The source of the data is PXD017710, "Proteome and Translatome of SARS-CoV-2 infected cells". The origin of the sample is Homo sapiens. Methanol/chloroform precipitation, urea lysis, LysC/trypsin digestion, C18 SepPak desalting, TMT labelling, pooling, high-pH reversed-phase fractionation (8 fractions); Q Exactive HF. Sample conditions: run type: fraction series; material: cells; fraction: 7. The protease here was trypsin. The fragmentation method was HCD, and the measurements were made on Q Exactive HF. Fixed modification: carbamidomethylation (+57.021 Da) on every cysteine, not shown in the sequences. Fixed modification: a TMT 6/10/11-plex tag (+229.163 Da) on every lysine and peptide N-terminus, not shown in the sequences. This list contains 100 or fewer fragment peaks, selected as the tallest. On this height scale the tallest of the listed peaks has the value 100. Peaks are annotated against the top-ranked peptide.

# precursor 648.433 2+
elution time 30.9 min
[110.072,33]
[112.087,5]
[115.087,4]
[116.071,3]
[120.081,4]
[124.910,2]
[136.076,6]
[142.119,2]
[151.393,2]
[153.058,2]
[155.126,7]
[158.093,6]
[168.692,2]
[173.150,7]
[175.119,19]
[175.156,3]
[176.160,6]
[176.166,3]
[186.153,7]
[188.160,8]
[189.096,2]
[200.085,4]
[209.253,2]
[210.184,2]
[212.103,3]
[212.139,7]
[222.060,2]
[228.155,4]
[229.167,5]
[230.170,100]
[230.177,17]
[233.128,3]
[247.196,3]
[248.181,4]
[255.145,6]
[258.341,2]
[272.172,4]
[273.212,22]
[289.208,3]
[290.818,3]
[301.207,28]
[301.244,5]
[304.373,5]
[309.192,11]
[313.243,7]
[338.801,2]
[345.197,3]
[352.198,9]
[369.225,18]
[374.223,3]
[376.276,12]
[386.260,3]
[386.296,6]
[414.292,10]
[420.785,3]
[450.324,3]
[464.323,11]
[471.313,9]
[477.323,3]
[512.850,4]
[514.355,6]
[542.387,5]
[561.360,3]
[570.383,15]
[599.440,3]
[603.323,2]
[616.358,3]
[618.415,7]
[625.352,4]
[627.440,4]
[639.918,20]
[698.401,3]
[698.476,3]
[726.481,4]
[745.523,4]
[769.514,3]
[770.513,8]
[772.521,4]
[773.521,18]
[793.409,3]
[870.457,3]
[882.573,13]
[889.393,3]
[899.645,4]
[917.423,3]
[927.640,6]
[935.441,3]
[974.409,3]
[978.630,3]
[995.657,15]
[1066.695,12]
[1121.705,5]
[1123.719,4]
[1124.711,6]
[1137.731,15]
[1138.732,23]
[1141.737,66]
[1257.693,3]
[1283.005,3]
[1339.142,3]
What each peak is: 175.119 y1 +R, 272.172 y2 +P, 369.225 y3 +P, 726.481 y4 +K, 882.573 y6 +GV, 995.657 y7 +I, 301.207 b1 +A, 414.292 b2 +I, 471.313 b3 +G, 570.383 b4 +V, 927.640 b5 +K, 464.323 b5++, 512.850 b6++ +P, 158.093 y1-NH3, 255.145 y2-NH3, 352.198 y3-NH3, 978.630 y7-NH3, 273.212 a1, 386.296 a2, 542.387 a4, 899.645 a5, 639.918 precursor-NH3++, 514.355 internal-GVK, 627.440 internal-IGVK, 112.087 immonium R-NH3, 230.170 cleaved tag
Proposed sequence: AIGVKPPR (99%)
PTMs: only the fixed ones
Explained intensity: 44%
Bond coverage: 7 of 7
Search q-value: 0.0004
Measured neutral mass: 1294.851 Da